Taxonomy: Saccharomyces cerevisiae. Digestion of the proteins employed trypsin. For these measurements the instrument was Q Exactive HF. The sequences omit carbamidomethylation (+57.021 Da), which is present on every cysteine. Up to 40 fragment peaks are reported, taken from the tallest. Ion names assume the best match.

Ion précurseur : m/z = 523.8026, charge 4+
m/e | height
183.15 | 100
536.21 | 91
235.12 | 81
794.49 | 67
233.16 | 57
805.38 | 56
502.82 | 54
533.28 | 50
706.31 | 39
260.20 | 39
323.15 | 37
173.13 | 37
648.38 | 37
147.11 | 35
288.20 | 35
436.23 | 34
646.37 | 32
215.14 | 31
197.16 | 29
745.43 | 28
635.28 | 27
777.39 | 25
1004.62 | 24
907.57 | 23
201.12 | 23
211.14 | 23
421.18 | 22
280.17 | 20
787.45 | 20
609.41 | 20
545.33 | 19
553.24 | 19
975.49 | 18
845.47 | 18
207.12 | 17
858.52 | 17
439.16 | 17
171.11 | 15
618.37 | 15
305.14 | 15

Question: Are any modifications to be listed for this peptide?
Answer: No, nothing to report.

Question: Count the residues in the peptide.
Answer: 20 residues long.

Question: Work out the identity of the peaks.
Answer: 147.11 (y1 +K), 260.20 (y2 +I), 609.41 (y5 +HIV), 794.49 (y7 +GQ), 907.57 (y8 +I), 1004.62 (y9 +P), 502.82 (y9^2), 171.11 (b2 +GL), 706.31 (b7), 805.38 (b8 +V), 975.49 (b10 +LG), 777.39 (a8), 323.15 (internal GQH), 421.18 (internal PHAD), 436.23 (internal IGQH), 439.16 (internal HADD), 533.28 (internal PIGQH), 536.21 (internal PHADD), 635.28 (internal PHADDV), 646.37 (internal PIGQHI)

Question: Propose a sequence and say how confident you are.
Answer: GLPHADDVLGLPIGQHIVIK
Match probability: 0.99

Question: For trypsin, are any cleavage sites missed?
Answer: Zero.

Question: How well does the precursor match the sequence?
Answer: Using the theoretical m/z of 523.8033, one obtains an error of -1.3 ppm.